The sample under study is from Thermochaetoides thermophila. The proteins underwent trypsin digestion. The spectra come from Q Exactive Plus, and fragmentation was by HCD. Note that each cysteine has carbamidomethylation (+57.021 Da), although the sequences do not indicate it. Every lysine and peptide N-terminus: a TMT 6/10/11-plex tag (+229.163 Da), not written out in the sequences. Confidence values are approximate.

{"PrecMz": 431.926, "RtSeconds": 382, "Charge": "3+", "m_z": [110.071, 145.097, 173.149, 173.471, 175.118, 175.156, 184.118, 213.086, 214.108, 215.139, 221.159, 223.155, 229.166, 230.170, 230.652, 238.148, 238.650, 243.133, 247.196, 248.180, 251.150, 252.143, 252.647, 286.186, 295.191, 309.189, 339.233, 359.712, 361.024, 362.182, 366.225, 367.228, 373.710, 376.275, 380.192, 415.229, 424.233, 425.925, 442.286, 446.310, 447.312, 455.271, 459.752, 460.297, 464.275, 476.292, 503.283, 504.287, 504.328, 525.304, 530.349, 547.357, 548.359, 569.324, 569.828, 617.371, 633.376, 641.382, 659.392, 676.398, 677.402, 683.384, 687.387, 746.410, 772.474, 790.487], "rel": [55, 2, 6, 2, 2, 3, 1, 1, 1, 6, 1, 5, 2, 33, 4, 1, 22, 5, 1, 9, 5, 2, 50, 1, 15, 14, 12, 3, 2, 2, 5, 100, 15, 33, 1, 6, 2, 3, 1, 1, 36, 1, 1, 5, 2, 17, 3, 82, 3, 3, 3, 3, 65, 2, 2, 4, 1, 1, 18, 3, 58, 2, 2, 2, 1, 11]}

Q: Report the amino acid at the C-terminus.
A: Lysine (K)

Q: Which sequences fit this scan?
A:
- HHLETAK - very high, 99%

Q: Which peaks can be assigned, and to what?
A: 110.071 -> H immonium, 184.118 -> b1++, 215.139 -> internal LE-CO, 223.155 -> internal HL-CO, 230.170 -> cleaved tag, 243.133 -> internal LE, 251.150 -> internal HL, 252.647 -> b2++, 309.189 -> b3++, 339.233 -> a1, 362.182 -> internal HLE-H2O, 367.228 -> b1, 373.710 -> b4++, 376.275 -> y1, 380.192 -> internal HLE, 415.229 -> b5-H2O++, 424.233 -> b5++, 425.925 -> parent-H2O+++, 447.312 -> y2, 455.271 -> y6-H2O++, 459.752 -> b6++, 464.275 -> y6++, 476.292 -> a2, 504.287 -> b2, 530.349 -> y3-H2O, 548.359 -> y3, 617.371 -> b3, 659.392 -> y4-H2O, 677.402 -> y4, 746.410 -> b4, 772.474 -> y5-H2O, 790.487 -> y5

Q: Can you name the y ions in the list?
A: y1, y2, y3, y4, y5 and y6.

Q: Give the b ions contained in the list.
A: b1, b2, b3, b4, b5 and b6.

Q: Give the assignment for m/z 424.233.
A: m/z 424.233 is assigned as b5++, that is, the first 5 residues (HHLET), charge 2+.